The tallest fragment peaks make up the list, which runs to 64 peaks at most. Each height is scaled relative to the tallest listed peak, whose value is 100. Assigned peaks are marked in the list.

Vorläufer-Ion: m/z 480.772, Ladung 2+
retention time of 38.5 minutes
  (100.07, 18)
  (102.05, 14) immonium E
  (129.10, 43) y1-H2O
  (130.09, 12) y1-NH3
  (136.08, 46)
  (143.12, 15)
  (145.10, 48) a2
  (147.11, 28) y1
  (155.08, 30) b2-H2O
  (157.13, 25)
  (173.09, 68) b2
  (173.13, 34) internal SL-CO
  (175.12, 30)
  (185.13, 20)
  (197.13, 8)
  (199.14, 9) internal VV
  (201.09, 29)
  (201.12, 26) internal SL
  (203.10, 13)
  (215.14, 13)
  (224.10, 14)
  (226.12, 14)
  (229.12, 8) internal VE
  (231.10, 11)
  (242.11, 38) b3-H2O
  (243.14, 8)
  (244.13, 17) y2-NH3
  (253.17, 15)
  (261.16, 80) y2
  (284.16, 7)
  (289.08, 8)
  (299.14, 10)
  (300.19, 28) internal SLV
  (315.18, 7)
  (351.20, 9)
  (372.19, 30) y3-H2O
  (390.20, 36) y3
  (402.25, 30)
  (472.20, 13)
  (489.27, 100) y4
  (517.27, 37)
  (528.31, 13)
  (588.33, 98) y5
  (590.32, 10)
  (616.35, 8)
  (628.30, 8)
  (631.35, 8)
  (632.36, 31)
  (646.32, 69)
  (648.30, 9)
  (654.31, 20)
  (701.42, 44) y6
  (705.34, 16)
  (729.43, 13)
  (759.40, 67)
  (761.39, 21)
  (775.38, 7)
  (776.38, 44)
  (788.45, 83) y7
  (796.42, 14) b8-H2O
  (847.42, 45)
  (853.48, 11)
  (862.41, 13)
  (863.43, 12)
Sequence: ATSLVVENK, 0.99
Modified residues: none
Intensity explained: 52%
Observed mass: 959.529 Da
Order taken from the database: A1-T2
Apparently also in the isolation window: LAADDTLNK, charge 2, m/z 480.75; its peaks: 185.13: b2, 590.32: y5, 705.34: y6, 776.38: y7, 847.42: y8

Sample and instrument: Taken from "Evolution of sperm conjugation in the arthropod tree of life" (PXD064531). Sample details: organism: Cuerna striata; material: spermatostyles (pooled from several males); extract: SDS-PAGE gel slice, in-gel tryptic digest; fraction: gel slice 3. The protease here was trypsin. MS used: Orbitrap Fusion Lumos.